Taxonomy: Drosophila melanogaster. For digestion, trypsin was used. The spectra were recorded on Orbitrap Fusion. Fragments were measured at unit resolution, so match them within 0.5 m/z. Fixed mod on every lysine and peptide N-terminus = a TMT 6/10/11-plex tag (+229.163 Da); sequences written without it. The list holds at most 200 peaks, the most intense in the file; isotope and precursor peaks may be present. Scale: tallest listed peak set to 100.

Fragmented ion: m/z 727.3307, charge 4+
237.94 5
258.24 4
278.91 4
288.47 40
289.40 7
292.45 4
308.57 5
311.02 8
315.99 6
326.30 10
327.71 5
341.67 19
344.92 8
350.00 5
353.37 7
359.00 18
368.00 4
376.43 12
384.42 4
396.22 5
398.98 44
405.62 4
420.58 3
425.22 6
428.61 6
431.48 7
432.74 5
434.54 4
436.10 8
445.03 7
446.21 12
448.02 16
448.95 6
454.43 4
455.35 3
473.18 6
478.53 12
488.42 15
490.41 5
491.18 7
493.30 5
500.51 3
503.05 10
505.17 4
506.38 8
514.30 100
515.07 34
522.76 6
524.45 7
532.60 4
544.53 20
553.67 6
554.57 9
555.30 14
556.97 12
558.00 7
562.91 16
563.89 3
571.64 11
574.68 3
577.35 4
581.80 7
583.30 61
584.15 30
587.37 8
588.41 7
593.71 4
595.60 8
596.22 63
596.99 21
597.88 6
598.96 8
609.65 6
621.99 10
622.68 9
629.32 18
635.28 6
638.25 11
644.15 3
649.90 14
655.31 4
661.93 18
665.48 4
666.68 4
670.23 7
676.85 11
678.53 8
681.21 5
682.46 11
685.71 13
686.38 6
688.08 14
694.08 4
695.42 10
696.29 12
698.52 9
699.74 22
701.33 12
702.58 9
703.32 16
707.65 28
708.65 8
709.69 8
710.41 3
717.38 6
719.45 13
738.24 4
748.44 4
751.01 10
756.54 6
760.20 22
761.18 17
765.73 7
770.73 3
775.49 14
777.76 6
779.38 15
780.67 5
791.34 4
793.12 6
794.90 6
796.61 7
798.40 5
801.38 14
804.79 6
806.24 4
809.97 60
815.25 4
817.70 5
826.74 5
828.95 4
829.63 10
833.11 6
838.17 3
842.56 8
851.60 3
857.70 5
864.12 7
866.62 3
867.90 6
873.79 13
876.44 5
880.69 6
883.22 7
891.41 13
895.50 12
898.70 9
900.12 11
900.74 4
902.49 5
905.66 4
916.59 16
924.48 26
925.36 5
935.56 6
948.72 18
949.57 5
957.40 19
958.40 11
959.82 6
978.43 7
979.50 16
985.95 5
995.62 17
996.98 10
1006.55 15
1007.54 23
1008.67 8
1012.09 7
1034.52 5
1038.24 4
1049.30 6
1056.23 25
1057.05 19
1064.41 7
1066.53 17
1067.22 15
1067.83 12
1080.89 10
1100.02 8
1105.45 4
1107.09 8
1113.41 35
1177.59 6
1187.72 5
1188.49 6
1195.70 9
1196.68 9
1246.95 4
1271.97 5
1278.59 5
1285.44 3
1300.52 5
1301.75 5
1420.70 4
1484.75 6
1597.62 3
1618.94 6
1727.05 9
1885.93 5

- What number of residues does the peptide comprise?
  Residue count: 23.

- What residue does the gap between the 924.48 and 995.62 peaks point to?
  The observed gap, 71.14, agrees with the residue mass of alanine (A), 71.04.

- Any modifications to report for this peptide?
  Yes, the peptide carries phosphorylation on T9 and phosphorylation on T19.

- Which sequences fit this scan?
  ESHVNVNVT[Phospho]PTSHEAANDT[Phospho]PEIR
Confidence: fairly high, 90%
Could also be: ESHVNVNVTPTS[Phospho]HEAANDT[Phospho]PEIR [very low, 10%]

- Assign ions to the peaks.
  [(288.47, "y2"), (341.67, "b4²⁺"), (398.98, "b5²⁺"), (446.21, "b2"), (514.30, "y4"), (555.30, "a3 or b8²⁺"), (583.30, "b3"), (584.15, "b3 iso1"), (596.22, "b9-H3PO4²⁺"), (638.25, "b15³⁺"), (682.46, "b4"), (695.42, "y5 or b11-H3PO4²⁺"), (775.49, "y20³⁺"), (895.50, "b6"), (900.12, "y15²⁺"), (924.48, "y7"), (925.36, "y7 iso1"), (957.40, "y17-H3PO4²⁺"), (995.62, "y8"), (1006.55, "y17²⁺"), (1056.23, "y18²⁺"), (1066.53, "y9"), (1113.41, "y19²⁺"), (1195.70, "y10")]